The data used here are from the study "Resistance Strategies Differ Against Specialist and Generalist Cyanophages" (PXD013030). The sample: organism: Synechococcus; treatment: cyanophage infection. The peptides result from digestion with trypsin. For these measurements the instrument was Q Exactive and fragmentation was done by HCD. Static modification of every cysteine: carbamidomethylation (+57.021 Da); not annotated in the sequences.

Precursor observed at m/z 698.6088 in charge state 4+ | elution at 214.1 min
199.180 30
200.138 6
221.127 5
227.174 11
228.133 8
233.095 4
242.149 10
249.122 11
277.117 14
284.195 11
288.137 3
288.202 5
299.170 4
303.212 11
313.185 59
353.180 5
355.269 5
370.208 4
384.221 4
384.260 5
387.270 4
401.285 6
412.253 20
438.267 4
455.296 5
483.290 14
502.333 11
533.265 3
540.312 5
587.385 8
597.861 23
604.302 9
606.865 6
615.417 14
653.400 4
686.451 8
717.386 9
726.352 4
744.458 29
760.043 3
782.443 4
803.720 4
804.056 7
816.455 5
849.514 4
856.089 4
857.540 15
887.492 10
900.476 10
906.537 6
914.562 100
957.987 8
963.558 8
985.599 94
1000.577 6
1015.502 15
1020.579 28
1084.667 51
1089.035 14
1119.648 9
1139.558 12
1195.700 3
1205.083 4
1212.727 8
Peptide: IIGVMTFDDGGEVDDKVIAVLADDKR
Estimated confidence: 99%
Chemical formula: C121H199N31O42S | Calculated monoisotopic mass: 2790.4110 Da | Error: -1.7 ppm | Intensity explained: 23% | Measured neutral mass: 2790.406 Da | Residues whose order the peaks leave open: G10-V17, K25-R26
Assignments:
199.180: a(2)
227.174: b(2)
284.195: b(3)
288.137: int. GVM
303.212: y(2)
533.265: y(4)
604.302: y(5)
717.386: y(6)
726.352: y(20)+++
760.043: y(21)+++
803.720: y(22)+++
804.056: y(22)+++ 13C
816.455: y(7)
887.492: y(8)
900.476: y(17)++
957.987: y(18)++
1000.577: y(9)
1015.502: y(19)++
1089.035: y(20)++
1139.558: y(21)++
1205.083: y(22)++
Further peaks fit a co-eluting peptide: ALQVAGLEITLIR (2+, m/z 698.93): y(2) 288.202, b(3) 313.185, y(3) 401.285, b(4) 412.253, b(5) 483.290, y(4) 502.333, b(6) 540.312, y(5) 615.417, b(7) 653.400, y(6) 744.458, y(7) 857.540, y(8) 914.562, y(9) 985.599, y(10) 1084.667, y(11) 1212.727